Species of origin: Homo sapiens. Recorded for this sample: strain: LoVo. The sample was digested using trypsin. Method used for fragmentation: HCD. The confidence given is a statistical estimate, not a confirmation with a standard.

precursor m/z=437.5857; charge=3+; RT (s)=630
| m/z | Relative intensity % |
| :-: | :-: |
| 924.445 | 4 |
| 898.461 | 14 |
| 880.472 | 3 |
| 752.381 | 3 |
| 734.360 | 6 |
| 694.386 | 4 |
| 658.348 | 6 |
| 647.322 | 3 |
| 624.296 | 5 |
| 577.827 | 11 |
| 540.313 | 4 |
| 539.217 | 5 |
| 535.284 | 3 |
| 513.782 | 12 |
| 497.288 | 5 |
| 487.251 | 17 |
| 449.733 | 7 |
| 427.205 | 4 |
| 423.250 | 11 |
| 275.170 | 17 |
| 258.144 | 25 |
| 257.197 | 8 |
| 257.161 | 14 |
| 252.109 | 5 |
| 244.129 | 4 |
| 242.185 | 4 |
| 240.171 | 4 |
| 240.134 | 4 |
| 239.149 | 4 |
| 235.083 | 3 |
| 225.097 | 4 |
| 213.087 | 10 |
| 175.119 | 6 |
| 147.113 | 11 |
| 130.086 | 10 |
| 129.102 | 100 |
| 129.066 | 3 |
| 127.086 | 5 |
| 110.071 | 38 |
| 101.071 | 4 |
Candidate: (+43.01)-IKKPEGKPDQK
Assignment confidence: high, 99%
Formula: C57H99N17O18; Mass error: -0.1 ppm; Species: Homo sapiens; Stretches of unproven order: P4-K7, P8-D9
Matched peaks:
101.071 imm(Q)
129.102 a1
130.086 y1-NH3
147.113 y1
213.087 int(PD)
244.129 y4²⁺
257.161 y2-H2O
257.197 a2
258.144 y2-NH3
275.170 y2
449.733 y8²⁺
487.251 y4
513.782 y9²⁺
577.827 y10²⁺
624.296 int(PEGKPD)
898.461 y8